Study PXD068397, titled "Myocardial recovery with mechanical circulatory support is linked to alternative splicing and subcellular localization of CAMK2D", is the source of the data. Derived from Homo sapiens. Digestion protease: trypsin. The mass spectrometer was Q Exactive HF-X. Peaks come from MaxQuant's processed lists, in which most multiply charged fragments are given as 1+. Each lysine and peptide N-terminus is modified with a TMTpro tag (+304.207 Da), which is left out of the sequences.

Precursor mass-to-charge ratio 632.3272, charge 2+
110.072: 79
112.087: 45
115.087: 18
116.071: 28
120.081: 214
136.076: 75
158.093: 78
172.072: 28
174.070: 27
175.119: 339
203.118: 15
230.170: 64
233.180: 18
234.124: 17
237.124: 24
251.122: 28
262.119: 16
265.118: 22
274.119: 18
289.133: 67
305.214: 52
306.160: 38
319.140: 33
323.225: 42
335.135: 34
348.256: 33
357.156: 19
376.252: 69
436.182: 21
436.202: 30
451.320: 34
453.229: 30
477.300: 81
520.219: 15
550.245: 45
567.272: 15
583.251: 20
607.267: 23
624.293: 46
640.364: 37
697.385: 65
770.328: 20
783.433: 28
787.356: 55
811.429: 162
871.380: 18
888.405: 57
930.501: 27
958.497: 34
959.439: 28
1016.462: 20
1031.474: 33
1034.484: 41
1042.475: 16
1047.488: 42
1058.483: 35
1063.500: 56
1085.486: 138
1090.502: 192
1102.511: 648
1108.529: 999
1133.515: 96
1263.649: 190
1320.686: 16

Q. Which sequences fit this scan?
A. ATYGNFMR (99%)

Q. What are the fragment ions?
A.
y1 +R: 175.119
y2 +M: 306.160
y3 +F: 453.229
y4 +N: 567.272
y5 +G: 624.293
y6 +Y: 787.356
y7 +T: 888.405
b1 +A: 376.252
b2 +T: 477.300
b3 +Y: 640.364
b4 +G: 697.385
b5 +N: 811.429
b6 +F: 958.497
y1-NH3: 158.093
y2-NH3: 289.133
y3-NH3: 436.202
y4-NH3: 550.245
y5-NH3: 607.267
y6-NH3: 770.328
y7-NH3: 871.380
a1: 348.256
a5: 783.433
a6: 930.501
p: 1263.649
GNF internal: 319.140
YGN internal: 335.135
TYGN internal: 436.182
Imm-R-NH3: 112.087
Imm-F: 120.081
Imm-Y: 136.076
tag ion: 305.214